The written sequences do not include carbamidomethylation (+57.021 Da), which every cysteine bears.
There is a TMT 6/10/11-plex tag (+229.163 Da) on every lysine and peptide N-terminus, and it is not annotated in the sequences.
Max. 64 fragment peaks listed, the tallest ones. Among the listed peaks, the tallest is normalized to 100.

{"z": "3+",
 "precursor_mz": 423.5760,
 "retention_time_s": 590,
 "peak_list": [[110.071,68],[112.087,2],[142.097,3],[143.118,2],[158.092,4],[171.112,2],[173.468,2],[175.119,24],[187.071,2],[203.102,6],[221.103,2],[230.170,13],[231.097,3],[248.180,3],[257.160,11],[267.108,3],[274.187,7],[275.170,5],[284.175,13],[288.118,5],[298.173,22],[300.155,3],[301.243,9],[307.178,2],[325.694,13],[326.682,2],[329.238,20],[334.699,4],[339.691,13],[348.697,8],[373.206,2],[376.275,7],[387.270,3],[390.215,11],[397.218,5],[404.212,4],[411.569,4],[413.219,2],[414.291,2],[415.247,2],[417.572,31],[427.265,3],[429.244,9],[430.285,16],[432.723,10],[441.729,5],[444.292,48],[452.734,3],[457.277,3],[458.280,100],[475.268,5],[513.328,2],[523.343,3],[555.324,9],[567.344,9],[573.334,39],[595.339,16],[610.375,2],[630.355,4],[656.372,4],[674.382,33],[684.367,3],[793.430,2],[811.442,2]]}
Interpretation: VEHTEGIVR (high, 99%)
Mods: only the fixed ones
Elemental formula: C52[13C]4H94N15[15N]O17
Calculated mass: 1267.7087 Da
Mass error: -2.0 ppm
Cleavages seen: 8 of 8
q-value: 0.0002
Source protein: Putative paired amphipathic helix protein (CTHT_0054930, G0SBV5)
Position in protein: 1575-1583
Organism: Chaetomium thermophilum
Precursor neutral mass: 1267.706 Da
Residues whose order the peaks leave open: none
Assignments: {"immonium H": 110.071, "immonium R-NH3": 112.087, "internal GI-CO": 143.118, "y1-NH3": 158.092, "internal GI": 171.112, "y1": 175.119, "internal EG": 187.071, "internal TE-CO": 203.102, "whole tag": 230.170, "internal TE": 231.097, "y2-NH3": 257.160, "internal EH": 267.108, "y2": 274.187, "internal TEG": 288.118, "b3^2": 298.173, "internal EGI": 300.155, "a1": 301.243, "b1": 329.238, "b4-H2O^2": 339.691, "b4^2": 348.697, "y3": 387.270, "y7-H2O^2": 397.218, "b5-H2O^2": 404.212, "b5^2": 413.219, "p-H2O^3": 417.572, "y4-NH3": 427.265, "a2": 430.285, "b6-H2O^2": 432.723, "b6^2": 441.729, "y4": 444.292, "b2": 458.280, "y5-H2O": 555.324, "a3": 567.344, "y5": 573.334, "b3": 595.339, "y6-H2O": 656.372, "y6": 674.382, "y7-H2O": 793.430, "y7": 811.442}

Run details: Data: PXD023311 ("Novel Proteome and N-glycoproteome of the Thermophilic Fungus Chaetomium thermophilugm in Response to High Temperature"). The origin of the sample is Thermochaetoides thermophila. Recorded for this sample: strain: CGMCC 3.17990; material: mycelium; medium: CCM medium; time: 3 days growth; temperature: 30, 50 and 55 °C mixed in one TMT set; fraction: 9. The proteins underwent trypsin digestion. Instrument used: Q Exactive Plus. Fragmentation used: HCD.